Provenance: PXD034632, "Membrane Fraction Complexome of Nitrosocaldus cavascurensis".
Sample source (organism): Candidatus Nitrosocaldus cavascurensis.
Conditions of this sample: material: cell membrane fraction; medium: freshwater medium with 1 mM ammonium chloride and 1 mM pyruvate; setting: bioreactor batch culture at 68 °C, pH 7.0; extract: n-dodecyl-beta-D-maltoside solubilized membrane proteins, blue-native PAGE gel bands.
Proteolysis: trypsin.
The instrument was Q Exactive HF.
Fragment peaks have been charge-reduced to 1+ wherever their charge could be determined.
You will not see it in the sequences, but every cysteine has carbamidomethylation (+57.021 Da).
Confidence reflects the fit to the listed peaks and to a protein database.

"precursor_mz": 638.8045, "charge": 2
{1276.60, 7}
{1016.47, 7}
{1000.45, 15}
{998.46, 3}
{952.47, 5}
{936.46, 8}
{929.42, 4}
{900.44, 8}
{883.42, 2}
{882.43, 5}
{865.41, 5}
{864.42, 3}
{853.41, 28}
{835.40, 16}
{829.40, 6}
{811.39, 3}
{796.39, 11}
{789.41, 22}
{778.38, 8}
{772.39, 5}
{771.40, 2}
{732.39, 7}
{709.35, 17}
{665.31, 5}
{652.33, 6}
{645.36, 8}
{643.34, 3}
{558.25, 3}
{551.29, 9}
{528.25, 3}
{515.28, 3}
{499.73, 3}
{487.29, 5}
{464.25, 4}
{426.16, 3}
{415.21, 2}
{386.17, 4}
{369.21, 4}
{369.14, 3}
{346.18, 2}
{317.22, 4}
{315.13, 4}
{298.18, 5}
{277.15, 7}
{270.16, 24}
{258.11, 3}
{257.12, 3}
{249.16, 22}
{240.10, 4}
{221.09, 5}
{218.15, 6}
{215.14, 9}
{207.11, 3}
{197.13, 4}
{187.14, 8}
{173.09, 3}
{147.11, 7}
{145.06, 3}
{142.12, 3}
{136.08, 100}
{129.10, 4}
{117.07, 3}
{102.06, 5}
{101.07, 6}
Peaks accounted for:
y1 +K 147.11
y4 +SM(+15.99)F 528.25
y5 +H 665.31
y7 +TY 929.42
y8 +A 1000.45
b2 +YI 277.15
y1-H2O 129.10
y4-CH4SO 464.25
y7-CH4SO 865.41
y8-CH4SO 936.46
a2 249.16
p 1276.60
imm. Y 136.08
Peptide candidates: {"YIATYHSM(+15.99)FK": 0.99}
Formula: C60H85N13O16S
Theoretical neutral mass: 1275.5958 Da
Precursor mass error: -1.1 ppm
Intensity explained: 37%
Cleavages seen: 5 of 9
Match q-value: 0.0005
Order not fixed by the main ion series: Y1-I2, T4-Y5, S7-F9